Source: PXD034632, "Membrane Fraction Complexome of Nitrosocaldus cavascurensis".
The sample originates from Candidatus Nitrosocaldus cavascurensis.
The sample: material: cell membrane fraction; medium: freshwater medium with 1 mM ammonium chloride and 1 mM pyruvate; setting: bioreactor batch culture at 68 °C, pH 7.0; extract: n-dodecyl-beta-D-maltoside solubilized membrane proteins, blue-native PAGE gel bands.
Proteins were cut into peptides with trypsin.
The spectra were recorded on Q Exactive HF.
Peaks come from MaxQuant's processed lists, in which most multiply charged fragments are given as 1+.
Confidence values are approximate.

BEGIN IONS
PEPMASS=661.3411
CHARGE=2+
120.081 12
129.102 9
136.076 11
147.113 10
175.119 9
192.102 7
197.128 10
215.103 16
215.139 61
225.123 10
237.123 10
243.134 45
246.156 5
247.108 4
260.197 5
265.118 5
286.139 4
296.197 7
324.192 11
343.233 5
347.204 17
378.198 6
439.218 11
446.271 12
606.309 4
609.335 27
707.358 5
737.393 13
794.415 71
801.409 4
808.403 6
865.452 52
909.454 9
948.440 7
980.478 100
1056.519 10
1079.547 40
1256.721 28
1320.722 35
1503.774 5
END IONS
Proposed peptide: ELVDAGQYVTAR
Match confidence: 99%
Modified residues: none | Molecular formula: C57H92N16O20 | Calculated mass: 1320.6674 Da | Mass error: +0.2 ppm | From protein: Putative membrane protein (NCAV_0243, A0A2K5AP76) | Species: Candidatus Nitrosocaldus
Fragment assignments: 175.119 is y_1; 246.156 is y_2; 347.204 is y_3; 446.271 is y_4; 609.335 is y_5; 737.393 is y_6; 794.415 is y_7; 865.452 is y_8; 980.478 is y_9; 1079.547 is y_10; 243.134 is b_2; 225.123 is b_2-H2O; 324.192 is b_3-H2O; 439.218 is b_4-H2O; 215.139 is a_2; 215.103 is internal-VD; 286.139 is internal-VDA; 136.076 is imm Y